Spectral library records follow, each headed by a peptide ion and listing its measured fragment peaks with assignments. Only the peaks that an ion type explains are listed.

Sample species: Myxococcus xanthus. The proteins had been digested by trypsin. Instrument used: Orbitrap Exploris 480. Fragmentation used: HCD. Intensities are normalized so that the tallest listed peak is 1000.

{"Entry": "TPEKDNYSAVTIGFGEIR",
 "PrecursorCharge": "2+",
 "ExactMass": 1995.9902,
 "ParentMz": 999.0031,
 "MZ": [288.203, 310.140, 328.150, 355.199, 456.246, 470.224, 474.268, 553.266, 571.272, 621.338, 678.355, 685.315, 747.330, 791.443, 820.383, 831.357, 835.430, 848.375, 891.433, 892.489, 899.955, 935.408, 939.972, 948.479, 989.995, 990.494, 1006.447, 1062.594, 1087.499, 1088.503, 1105.515, 1149.624, 1206.557, 1301.641, 1312.684, 1319.647, 1376.683, 1426.734, 1523.725, 1524.748, 1541.756, 1669.872, 1709.804, 1710.798, 1798.912],
 "rel_int": [282, 60, 170, 175, 328, 45, 190, 94, 284, 84, 720, 162, 56, 234, 68, 63, 457, 346, 43, 946, 213, 113, 58, 328, 462, 1000, 163, 357, 44, 73, 307, 833, 72, 76, 304, 184, 43, 429, 96, 96, 608, 115, 53, 71, 119],
 "assignment": ["y2", "b3-H2O", "b3", "internal PEK", "b4", "internal PEKD", "y4", "b10^2+", "b5", "y5", "y6", "b6", "internal PEKDNY", "y7", "a7", "b7-NH3", "y15^2+", "b7", "y16-NH3^2+", "y8", "y16^2+", "b8", "y17-NH3^2+", "y17^2+", "precursor-H2O^2+", "precursor-NH3^2+", "b9", "y10", "b10-H2O", "b10-NH3", "b10", "y11", "b11", "b12-H2O", "y12", "b12", "b13", "y13", "b14", "y14-NH3", "y14", "y15", "b16", "b16 M+1", "y16"]}
Reliability: high

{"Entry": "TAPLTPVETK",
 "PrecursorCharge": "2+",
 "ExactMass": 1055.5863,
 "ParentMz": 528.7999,
 "MZ": [270.148, 312.192, 326.174, 328.684, 359.196, 377.204, 427.220, 433.753, 442.758, 476.276, 520.285, 573.325, 637.359, 656.359, 674.371, 769.443, 787.456, 884.510],
 "rel_int": [40, 222, 86, 89, 114, 66, 66, 427, 1000, 39, 334, 624, 68, 78, 761, 48, 290, 434],
 "assignment": ["b3", "internal PLT", "internal PVE", "y6-H2O^2+", "y3-H2O", "y3", "internal TPVE", "y8-H2O^2+", "y8^2+", "y4", "precursor-NH3^2+", "y5", "internal PLTPVE", "y6-H2O", "y6", "y7-H2O", "y7", "y8"]}
Reliability: high